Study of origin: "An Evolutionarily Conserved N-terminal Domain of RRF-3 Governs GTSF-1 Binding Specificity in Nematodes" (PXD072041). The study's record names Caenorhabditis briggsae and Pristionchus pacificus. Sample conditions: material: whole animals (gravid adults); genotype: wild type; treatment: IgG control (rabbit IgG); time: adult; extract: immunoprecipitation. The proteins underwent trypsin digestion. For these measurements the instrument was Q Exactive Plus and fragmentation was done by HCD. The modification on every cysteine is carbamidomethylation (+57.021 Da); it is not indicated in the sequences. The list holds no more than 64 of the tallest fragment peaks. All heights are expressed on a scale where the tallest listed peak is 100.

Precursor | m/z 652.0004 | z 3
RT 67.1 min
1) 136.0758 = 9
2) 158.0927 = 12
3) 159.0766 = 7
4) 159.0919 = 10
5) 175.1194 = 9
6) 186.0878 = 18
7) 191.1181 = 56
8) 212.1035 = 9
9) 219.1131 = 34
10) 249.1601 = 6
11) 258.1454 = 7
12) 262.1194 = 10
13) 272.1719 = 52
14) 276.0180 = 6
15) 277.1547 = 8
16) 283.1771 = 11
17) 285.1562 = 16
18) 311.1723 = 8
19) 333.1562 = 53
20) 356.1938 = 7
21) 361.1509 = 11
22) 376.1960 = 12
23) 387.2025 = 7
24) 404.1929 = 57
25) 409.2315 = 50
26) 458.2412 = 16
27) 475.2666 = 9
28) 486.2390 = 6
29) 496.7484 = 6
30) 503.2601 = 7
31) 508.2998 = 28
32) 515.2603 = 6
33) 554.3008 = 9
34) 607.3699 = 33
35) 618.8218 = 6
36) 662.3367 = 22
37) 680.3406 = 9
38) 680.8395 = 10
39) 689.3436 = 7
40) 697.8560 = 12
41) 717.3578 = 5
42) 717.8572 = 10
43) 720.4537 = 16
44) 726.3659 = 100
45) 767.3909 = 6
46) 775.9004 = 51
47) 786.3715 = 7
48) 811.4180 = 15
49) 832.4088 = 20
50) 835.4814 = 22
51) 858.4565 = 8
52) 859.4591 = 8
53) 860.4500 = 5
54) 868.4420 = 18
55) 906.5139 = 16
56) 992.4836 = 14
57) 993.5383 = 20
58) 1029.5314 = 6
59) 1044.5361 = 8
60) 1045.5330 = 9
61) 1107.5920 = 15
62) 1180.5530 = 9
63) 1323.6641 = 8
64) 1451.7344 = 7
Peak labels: 158.0927 [y1-NH3+], 159.0766 [internal-AS], 175.1194 [y1+], 186.0878 [internal-NA], 191.1181 [a2+], 219.1131 [b2+], 262.1194 [internal-FN], 272.1719 [y2+], 285.1562 [internal-NAV], 333.1562 [b3+], 376.1960 [a4+], 404.1929 [b4+], 409.2315 [y3+], 475.2666 [a5+], 486.2390 [b5-NH3+], 503.2601 [b5+], 508.2998 [y4+], 554.3008 [y10++], 607.3699 [y5+], 618.8218 [y11++], 662.3367 [y12++], 689.3436 [y13-NH3++], 697.8560 [y13++], 717.3578 [y14-H2O++], 717.8572 [y14-NH3++], 720.4537 [y6+], 726.3659 [y14++], 767.3909 [y15-NH3++], 775.9004 [y15++], 811.4180 [y16++], 835.4814 [y7+], 868.4420 [y17++], 906.5139 [y8+], 1107.5920 [y10+], 1323.6641 [y12+], 1451.7344 [y14+]
Peptide: AFNAVGASENSADIVVHPR (prob. 0.99)
Formula: C84H132N26O28; Calculated mass: 1952.9704 Da; Bond coverage: 16 of 18